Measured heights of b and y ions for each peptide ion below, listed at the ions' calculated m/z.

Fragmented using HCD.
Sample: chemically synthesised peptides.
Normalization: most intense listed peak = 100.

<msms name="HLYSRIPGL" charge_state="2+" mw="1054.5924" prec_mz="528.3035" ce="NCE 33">
<data>
  <peak productMz="132.102" y="2" annotation="y1"/>
  <peak productMz="251.150" y="42" annotation="b2"/>
  <peak productMz="286.176" y="14" annotation="y3"/>
  <peak productMz="329.177" y="4" annotation="b5(2+)"/>
  <peak productMz="385.719" y="2" annotation="b6(2+)"/>
  <peak productMz="414.214" y="2" annotation="b3"/>
  <peak productMz="434.245" y="1" annotation="b7(2+)"/>
  <peak productMz="462.756" y="2" annotation="b8(2+)"/>
  <peak productMz="555.361" y="1" annotation="y5"/>
  <peak productMz="642.393" y="12" annotation="y6"/>
  <peak productMz="657.347" y="3" annotation="b5"/>
  <peak productMz="770.431" y="4" annotation="b6"/>
  <peak productMz="805.457" y="100" annotation="y7"/>
  <peak productMz="918.541" y="49" annotation="y8"/>
</data>
</msms>

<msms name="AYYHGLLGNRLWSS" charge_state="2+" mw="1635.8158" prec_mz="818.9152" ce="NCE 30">
<data>
  <peak productMz="193.082" y="1" annotation="y2"/>
  <peak productMz="235.108" y="8" annotation="b2"/>
  <peak productMz="535.230" y="9" annotation="b4"/>
  <peak productMz="573.296" y="4" annotation="b10(2+)"/>
  <peak productMz="592.251" y="10" annotation="b5"/>
  <peak productMz="620.333" y="29" annotation="y11(2+)"/>
  <peak productMz="629.838" y="3" annotation="b11(2+)"/>
  <peak productMz="648.346" y="2" annotation="y5"/>
  <peak productMz="701.865" y="9" annotation="y12(2+)"/>
  <peak productMz="705.336" y="9" annotation="b6"/>
  <peak productMz="722.878" y="8" annotation="b12(2+)"/>
  <peak productMz="762.389" y="2" annotation="y6"/>
  <peak productMz="766.394" y="3" annotation="b13(2+)"/>
  <peak productMz="783.397" y="3" annotation="y13(2+)"/>
  <peak productMz="818.420" y="5" annotation="b7"/>
  <peak productMz="819.411" y="100" annotation="y7"/>
  <peak productMz="932.495" y="18" annotation="y8"/>
  <peak productMz="1045.579" y="8" annotation="y9"/>
  <peak productMz="1102.600" y="37" annotation="y10"/>
  <peak productMz="1239.659" y="11" annotation="y11"/>
  <peak productMz="1258.669" y="2" annotation="b11"/>
  <peak productMz="1402.723" y="2" annotation="y12"/>
</data>
</msms>

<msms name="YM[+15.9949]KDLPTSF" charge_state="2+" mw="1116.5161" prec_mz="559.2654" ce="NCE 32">
<data>
  <peak productMz="166.086" y="100" annotation="y1"/>
  <peak productMz="253.118" y="88" annotation="y2"/>
  <peak productMz="311.106" y="19" annotation="b2"/>
  <peak productMz="354.166" y="5" annotation="y3"/>
  <peak productMz="382.686" y="3" annotation="b6(2+)"/>
  <peak productMz="433.210" y="11" annotation="b7(2+)"/>
  <peak productMz="451.219" y="31" annotation="y4"/>
  <peak productMz="476.726" y="4" annotation="b8(2+)"/>
  <peak productMz="554.228" y="21" annotation="b4"/>
  <peak productMz="564.303" y="5" annotation="y5"/>
  <peak productMz="667.312" y="40" annotation="b5"/>
  <peak productMz="764.365" y="3" annotation="b6"/>
  <peak productMz="807.425" y="21" annotation="y7"/>
  <peak productMz="865.412" y="11" annotation="b7"/>
  <peak productMz="952.444" y="6" annotation="b8"/>
  <peak productMz="954.460" y="8" annotation="y8"/>
</data>
</msms>

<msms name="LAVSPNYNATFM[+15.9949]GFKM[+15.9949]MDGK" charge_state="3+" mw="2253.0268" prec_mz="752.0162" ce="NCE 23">
<data>
  <peak productMz="185.128" y="45" annotation="b2"/>
  <peak productMz="204.134" y="3" annotation="y2"/>
  <peak productMz="284.197" y="24" annotation="b3"/>
  <peak productMz="371.229" y="21" annotation="b4"/>
  <peak productMz="755.330" y="4" annotation="y13(2+)"/>
  <peak productMz="836.862" y="3" annotation="y14(2+)"/>
  <peak productMz="893.883" y="5" annotation="y15(2+)"/>
  <peak productMz="942.410" y="100" annotation="y16(2+)"/>
  <peak productMz="985.926" y="79" annotation="y17(2+)"/>
  <peak productMz="1035.460" y="46" annotation="y18(2+)"/>
  <peak productMz="1070.979" y="10" annotation="y19(2+)"/>
</data>
</msms>

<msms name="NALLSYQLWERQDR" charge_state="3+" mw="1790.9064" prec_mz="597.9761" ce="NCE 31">
<data>
  <peak productMz="175.119" y="8" annotation="y1"/>
  <peak productMz="186.087" y="18" annotation="b2"/>
  <peak productMz="299.171" y="21" annotation="b3"/>
  <peak productMz="412.255" y="1" annotation="b4"/>
  <peak productMz="445.217" y="1" annotation="y6(2+)"/>
  <peak productMz="501.759" y="1" annotation="y7(2+)"/>
  <peak productMz="565.789" y="3" annotation="y8(2+)"/>
  <peak productMz="574.306" y="2" annotation="y4"/>
  <peak productMz="647.320" y="13" annotation="y9(2+)"/>
  <peak productMz="690.836" y="72" annotation="y10(2+)"/>
  <peak productMz="747.378" y="100" annotation="y11(2+)"/>
  <peak productMz="803.920" y="73" annotation="y12(2+)"/>
  <peak productMz="839.439" y="6" annotation="y13(2+)"/>
</data>
</msms>

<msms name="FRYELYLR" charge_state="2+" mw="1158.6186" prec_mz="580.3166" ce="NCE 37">
<data>
  <peak productMz="175.119" y="100" annotation="y1"/>
  <peak productMz="288.203" y="11" annotation="y2"/>
  <peak productMz="298.645" y="2" annotation="b4(2+)"/>
  <peak productMz="304.177" y="20" annotation="b2"/>
  <peak productMz="355.187" y="1" annotation="b5(2+)"/>
  <peak productMz="436.719" y="2" annotation="b6(2+)"/>
  <peak productMz="451.266" y="16" annotation="y3"/>
  <peak productMz="467.240" y="3" annotation="b3"/>
  <peak productMz="506.782" y="12" annotation="y7(2+)"/>
  <peak productMz="564.350" y="44" annotation="y4"/>
  <peak productMz="596.283" y="40" annotation="b4"/>
  <peak productMz="693.393" y="32" annotation="y5"/>
  <peak productMz="709.367" y="51" annotation="b5"/>
  <peak productMz="856.456" y="98" annotation="y6"/>
  <peak productMz="872.430" y="65" annotation="b6"/>
  <peak productMz="985.514" y="16" annotation="b7"/>
</data>
</msms>

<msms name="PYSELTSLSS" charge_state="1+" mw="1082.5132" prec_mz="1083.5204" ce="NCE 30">
<data>
  <peak productMz="261.123" y="37" annotation="b2"/>
  <peak productMz="348.155" y="44" annotation="b3"/>
  <peak productMz="477.198" y="100" annotation="b4"/>
  <peak productMz="590.282" y="43" annotation="b5"/>
  <peak productMz="691.330" y="19" annotation="b6"/>
  <peak productMz="778.362" y="11" annotation="b7"/>
</data>
</msms>

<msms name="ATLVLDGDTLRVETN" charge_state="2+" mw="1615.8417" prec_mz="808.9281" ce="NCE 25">
<data>
  <peak productMz="133.061" y="16" annotation="y1"/>
  <peak productMz="173.092" y="9" annotation="b2"/>
  <peak productMz="234.108" y="47" annotation="y2"/>
  <peak productMz="286.176" y="47" annotation="b3"/>
  <peak productMz="363.151" y="10" annotation="y3"/>
  <peak productMz="385.245" y="87" annotation="b4"/>
  <peak productMz="462.219" y="10" annotation="y4"/>
  <peak productMz="498.329" y="25" annotation="b5"/>
  <peak productMz="578.322" y="8" annotation="b11(2+)"/>
  <peak productMz="613.356" y="13" annotation="b6"/>
  <peak productMz="616.810" y="8" annotation="y11(2+)"/>
  <peak productMz="618.321" y="26" annotation="y5"/>
  <peak productMz="627.856" y="4" annotation="b12(2+)"/>
  <peak productMz="666.344" y="9" annotation="y12(2+)"/>
  <peak productMz="670.377" y="3" annotation="b7"/>
  <peak productMz="692.378" y="8" annotation="b13(2+)"/>
  <peak productMz="722.886" y="9" annotation="y13(2+)"/>
  <peak productMz="731.405" y="12" annotation="y6"/>
  <peak productMz="742.901" y="9" annotation="b14(2+)"/>
  <peak productMz="773.410" y="1" annotation="y14(2+)"/>
  <peak productMz="785.404" y="3" annotation="b8"/>
  <peak productMz="832.452" y="19" annotation="y7"/>
  <peak productMz="886.452" y="8" annotation="b9"/>
  <peak productMz="947.479" y="11" annotation="y8"/>
  <peak productMz="999.536" y="7" annotation="b10"/>
  <peak productMz="1004.501" y="57" annotation="y9"/>
  <peak productMz="1119.528" y="99" annotation="y10"/>
  <peak productMz="1155.637" y="19" annotation="b11"/>
  <peak productMz="1232.612" y="100" annotation="y11"/>
  <peak productMz="1254.705" y="15" annotation="b12"/>
  <peak productMz="1331.680" y="22" annotation="y12"/>
  <peak productMz="1383.748" y="24" annotation="b13"/>
  <peak productMz="1444.764" y="3" annotation="y13"/>
  <peak productMz="1484.796" y="3" annotation="b14"/>
</data>
</msms>

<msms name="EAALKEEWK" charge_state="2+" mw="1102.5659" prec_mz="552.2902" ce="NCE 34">
<data>
  <peak productMz="147.113" y="63" annotation="y1"/>
  <peak productMz="201.087" y="57" annotation="b2"/>
  <peak productMz="272.124" y="51" annotation="b3"/>
  <peak productMz="333.192" y="100" annotation="y2"/>
  <peak productMz="360.190" y="16" annotation="y5(2+)"/>
  <peak productMz="385.208" y="7" annotation="b4"/>
  <peak productMz="416.732" y="25" annotation="y6(2+)"/>
  <peak productMz="452.250" y="45" annotation="y7(2+)"/>
  <peak productMz="462.235" y="19" annotation="y3"/>
  <peak productMz="487.769" y="38" annotation="y8(2+)"/>
  <peak productMz="513.303" y="4" annotation="b5"/>
  <peak productMz="591.277" y="55" annotation="y4"/>
  <peak productMz="642.346" y="13" annotation="b6"/>
  <peak productMz="719.372" y="76" annotation="y5"/>
  <peak productMz="771.388" y="14" annotation="b7"/>
  <peak productMz="832.456" y="34" annotation="y6"/>
  <peak productMz="903.493" y="35" annotation="y7"/>
  <peak productMz="957.468" y="4" annotation="b8"/>
  <peak productMz="974.531" y="5" annotation="y8"/>
</data>
</msms>

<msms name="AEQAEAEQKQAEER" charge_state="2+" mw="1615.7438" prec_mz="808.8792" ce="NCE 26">
<data>
  <peak productMz="175.119" y="17" annotation="y1"/>
  <peak productMz="201.087" y="12" annotation="b2"/>
  <peak productMz="304.162" y="40" annotation="y2"/>
  <peak productMz="329.146" y="39" annotation="b3"/>
  <peak productMz="400.183" y="27" annotation="b4"/>
  <peak productMz="433.204" y="11" annotation="y3"/>
  <peak productMz="504.241" y="31" annotation="y4"/>
  <peak productMz="529.225" y="27" annotation="b5"/>
  <peak productMz="544.770" y="9" annotation="y9(2+)"/>
  <peak productMz="600.262" y="22" annotation="b6"/>
  <peak productMz="609.291" y="12" annotation="y10(2+)"/>
  <peak productMz="632.300" y="45" annotation="y5"/>
  <peak productMz="644.810" y="31" annotation="y11(2+)"/>
  <peak productMz="708.839" y="100" annotation="y12(2+)"/>
  <peak productMz="729.305" y="20" annotation="b7"/>
  <peak productMz="760.395" y="34" annotation="y6"/>
  <peak productMz="773.361" y="16" annotation="y13(2+)"/>
  <peak productMz="857.364" y="15" annotation="b8"/>
  <peak productMz="888.453" y="41" annotation="y7"/>
  <peak productMz="985.458" y="11" annotation="b9"/>
  <peak productMz="1017.496" y="41" annotation="y8"/>
  <peak productMz="1088.533" y="70" annotation="y9"/>
  <peak productMz="1113.517" y="15" annotation="b10"/>
  <peak productMz="1184.554" y="4" annotation="b11"/>
  <peak productMz="1217.576" y="34" annotation="y10"/>
  <peak productMz="1288.613" y="26" annotation="y11"/>
  <peak productMz="1313.597" y="25" annotation="b12"/>
  <peak productMz="1416.671" y="3" annotation="y12"/>
  <peak productMz="1442.639" y="7" annotation="b13"/>
</data>
</msms>

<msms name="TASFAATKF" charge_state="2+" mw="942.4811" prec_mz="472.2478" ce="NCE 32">
<data>
  <peak productMz="166.086" y="25" annotation="y1"/>
  <peak productMz="173.092" y="100" annotation="b2"/>
  <peak productMz="260.124" y="16" annotation="b3"/>
  <peak productMz="294.181" y="54" annotation="y2"/>
  <peak productMz="342.689" y="3" annotation="y6(2+)"/>
  <peak productMz="395.229" y="32" annotation="y3"/>
  <peak productMz="407.193" y="3" annotation="b4"/>
  <peak productMz="466.266" y="29" annotation="y4"/>
  <peak productMz="478.230" y="13" annotation="b5"/>
  <peak productMz="537.303" y="53" annotation="y5"/>
  <peak productMz="549.267" y="1" annotation="b6"/>
  <peak productMz="684.372" y="18" annotation="y6"/>
  <peak productMz="771.404" y="53" annotation="y7"/>
  <peak productMz="842.441" y="7" annotation="y8"/>
</data>
</msms>

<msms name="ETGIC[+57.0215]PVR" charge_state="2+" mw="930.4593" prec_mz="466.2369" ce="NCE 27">
<data>
  <peak productMz="175.119" y="9" annotation="y1"/>
  <peak productMz="231.098" y="6" annotation="b2"/>
  <peak productMz="266.139" y="14" annotation="y4(2+)"/>
  <peak productMz="274.187" y="2" annotation="y2"/>
  <peak productMz="288.119" y="5" annotation="b3"/>
  <peak productMz="322.681" y="3" annotation="y5(2+)"/>
  <peak productMz="351.192" y="2" annotation="y6(2+)"/>
  <peak productMz="371.240" y="70" annotation="y3"/>
  <peak productMz="401.203" y="2" annotation="b4"/>
  <peak productMz="401.716" y="5" annotation="y7(2+)"/>
  <peak productMz="531.271" y="100" annotation="y4"/>
  <peak productMz="644.355" y="6" annotation="y5"/>
  <peak productMz="701.376" y="43" annotation="y6"/>
  <peak productMz="802.424" y="2" annotation="y7"/>
</data>
</msms>